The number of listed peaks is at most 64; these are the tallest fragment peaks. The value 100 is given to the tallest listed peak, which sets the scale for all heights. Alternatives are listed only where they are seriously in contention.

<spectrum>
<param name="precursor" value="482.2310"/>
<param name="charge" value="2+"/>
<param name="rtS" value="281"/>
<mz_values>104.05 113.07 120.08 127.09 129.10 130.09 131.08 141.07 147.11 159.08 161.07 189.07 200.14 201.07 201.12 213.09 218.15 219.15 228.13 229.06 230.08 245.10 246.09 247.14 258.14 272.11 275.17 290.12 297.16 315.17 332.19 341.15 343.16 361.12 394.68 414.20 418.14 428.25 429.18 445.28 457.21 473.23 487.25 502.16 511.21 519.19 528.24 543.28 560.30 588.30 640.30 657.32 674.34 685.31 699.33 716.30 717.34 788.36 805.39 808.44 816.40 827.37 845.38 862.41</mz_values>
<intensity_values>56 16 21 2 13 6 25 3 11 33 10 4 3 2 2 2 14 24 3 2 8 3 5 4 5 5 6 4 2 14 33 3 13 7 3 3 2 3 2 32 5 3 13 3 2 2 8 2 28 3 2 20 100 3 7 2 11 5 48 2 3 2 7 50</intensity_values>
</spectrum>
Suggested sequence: TGMNDLNAK (confidence 0.99)
PTMs: none; Elemental formula: C38H66N12O15S; Share of listed intensity explained: 79%; Bond coverage: 8 of 8; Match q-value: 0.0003
Peak identities:
147.11,y(1)
218.15,y(2)
332.19,y(3)
445.28,y(4)
560.30,y(5)
674.34,y(6)
805.39,y(7)
862.41,y(8)
159.08,b(2)
290.12,b(3)
519.19,b(5)
129.10,y(1)-H2O
130.09,y(1)-NH3
200.14,y(2)-H2O
201.12,y(2)-NH3
315.17,y(3)-NH3
428.25,y(4)-NH3
543.28,y(5)-NH3
657.32,y(6)-NH3
788.36,y(7)-NH3
394.68,y(7)-NH3 2+
845.38,y(8)-NH3
141.07,b(2)-H2O
272.11,b(3)-H2O
502.16,b(5)-NH3
131.08,a(2)
473.23,precursor-H2O 2+
161.07,int(GM-CO)
189.07,int(GM)
228.13,int(LN)
230.08,int(ND)
246.09,int(MN)
343.16,int(NDL)
361.12,int(MND)
414.20,int(DLNA)
418.14,int(GMND)
457.21,int(NDLN)
104.05,M immonium

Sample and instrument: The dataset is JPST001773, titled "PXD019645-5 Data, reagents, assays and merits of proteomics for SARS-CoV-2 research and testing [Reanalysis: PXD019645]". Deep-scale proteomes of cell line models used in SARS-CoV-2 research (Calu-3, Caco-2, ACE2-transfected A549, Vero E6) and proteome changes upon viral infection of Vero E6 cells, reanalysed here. The digest was prepared with trypsin. Source instrument: Orbitrap Fusion Lumos.